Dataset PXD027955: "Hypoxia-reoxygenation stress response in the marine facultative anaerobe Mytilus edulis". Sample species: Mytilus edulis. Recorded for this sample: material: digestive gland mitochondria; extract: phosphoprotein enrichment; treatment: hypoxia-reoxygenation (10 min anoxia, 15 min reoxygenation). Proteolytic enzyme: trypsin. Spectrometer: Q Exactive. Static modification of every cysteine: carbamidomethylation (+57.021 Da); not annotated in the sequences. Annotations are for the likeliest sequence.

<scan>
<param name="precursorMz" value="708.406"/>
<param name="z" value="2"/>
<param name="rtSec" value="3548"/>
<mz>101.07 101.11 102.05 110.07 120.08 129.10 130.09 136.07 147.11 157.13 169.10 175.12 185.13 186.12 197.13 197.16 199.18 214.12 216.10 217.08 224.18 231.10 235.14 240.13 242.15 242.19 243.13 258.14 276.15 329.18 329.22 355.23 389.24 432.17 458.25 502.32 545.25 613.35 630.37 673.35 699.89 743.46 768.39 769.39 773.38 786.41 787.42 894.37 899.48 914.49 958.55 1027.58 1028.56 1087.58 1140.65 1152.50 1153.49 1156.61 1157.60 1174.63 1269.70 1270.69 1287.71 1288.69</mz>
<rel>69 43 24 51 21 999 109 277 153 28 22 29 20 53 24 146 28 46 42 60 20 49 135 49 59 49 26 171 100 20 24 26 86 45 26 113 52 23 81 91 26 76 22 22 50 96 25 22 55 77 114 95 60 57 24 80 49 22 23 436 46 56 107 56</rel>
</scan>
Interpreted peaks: 147.11 (y1), 276.15 (y2), 389.24 (y3), 502.32 (y4), 630.37 (y5), 743.46 (y6), 958.55 (y8), 1087.58 (y9), 1174.63 (y10), 1287.71 (y11), 242.19 (b2), 329.22 (b3), 673.35 (b6), 914.49 (b8), 1027.58 (b9), 1140.65 (b10), 1269.70 (b11), 129.10 (y1-H2O), 130.09 (y1-NH3), 258.14 (y2-H2O), 613.35 (y5-NH3), 1156.61 (y10-H2O), 1157.60 (y10-NH3), 1270.69 (y11-NH3), 224.18 (b2-H2O), 101.11 (a1), 699.89 (prec-NH3++), 216.10 (internal-SQ), 217.08 (internal-SE), 242.15 (internal-QI), 243.13 (internal-LE), 329.18 (internal-SQI), 355.23 (internal-IQL), 432.17 (internal-SESQ), 101.07 (Imm-Q), 102.05 (Imm-E)
Candidates:
1. KISESQIQLLEK | 0.99
Modified residues: none
Monoisotopic mass: 1414.8031 Da
Matched intensity: 69%
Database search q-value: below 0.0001
Protein match: Vitellogenin (MEDL_8662, A0A8S3QDI8)